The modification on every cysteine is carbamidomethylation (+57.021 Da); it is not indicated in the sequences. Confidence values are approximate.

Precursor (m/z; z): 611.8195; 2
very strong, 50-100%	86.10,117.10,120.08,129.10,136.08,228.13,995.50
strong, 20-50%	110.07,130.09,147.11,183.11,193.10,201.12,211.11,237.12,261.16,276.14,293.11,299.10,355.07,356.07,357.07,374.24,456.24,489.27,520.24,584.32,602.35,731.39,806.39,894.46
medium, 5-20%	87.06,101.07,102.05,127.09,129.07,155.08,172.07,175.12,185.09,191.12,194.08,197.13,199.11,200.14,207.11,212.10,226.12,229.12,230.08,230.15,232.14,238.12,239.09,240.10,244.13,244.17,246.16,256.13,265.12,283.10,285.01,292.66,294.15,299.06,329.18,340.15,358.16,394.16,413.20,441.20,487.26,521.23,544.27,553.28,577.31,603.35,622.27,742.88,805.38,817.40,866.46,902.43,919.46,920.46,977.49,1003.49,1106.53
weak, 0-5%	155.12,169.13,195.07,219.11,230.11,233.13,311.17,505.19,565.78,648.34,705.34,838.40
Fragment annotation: y1 +K = 147.11, y2 +N = 261.16, y3 +L = 374.24, y4 +D = 489.27, y5 +L = 602.35, y6 +E = 731.39, y7 +Y = 894.46, y8 +T = 995.50, b2 +VQ = 228.13, b3 +T = 329.18, y1-18 = 129.10, y1-17 = 130.09, y2-17 = 244.13, y8-18 = 977.49, y9-17 = 1106.53, y9-18^2 = 553.28, b2-17 = 211.11, b3-18 = 311.17, a2 = 200.14, int(ELD-18) = 340.15, int(ELD) = 358.16, int(TYE) = 394.16, int(LDLN) = 456.24, Imm-L/I = 86.10, Imm-N = 87.06, Imm-Q = 101.07, Imm-E = 102.05, Imm-Y = 136.08
ID: VQTYELDLNK
How sure: 0.99
Chemical formula: C54H87N13O19
Error: +0.3 ppm
Intensity explained: 47%
Measured neutral mass: 1221.624 Da
Order taken from the database: V1-Q2

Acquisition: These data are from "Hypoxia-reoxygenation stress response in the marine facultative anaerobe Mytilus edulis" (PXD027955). The sample was taken from Mytilus edulis. Recorded for this sample: material: digestive gland mitochondria; extract: phosphoprotein enrichment; treatment: hypoxia-reoxygenation (10 min anoxia, 15 min reoxygenation). The protein sample was treated with trypsin for digestion. Tandem mass spectra were obtained on Q Exactive.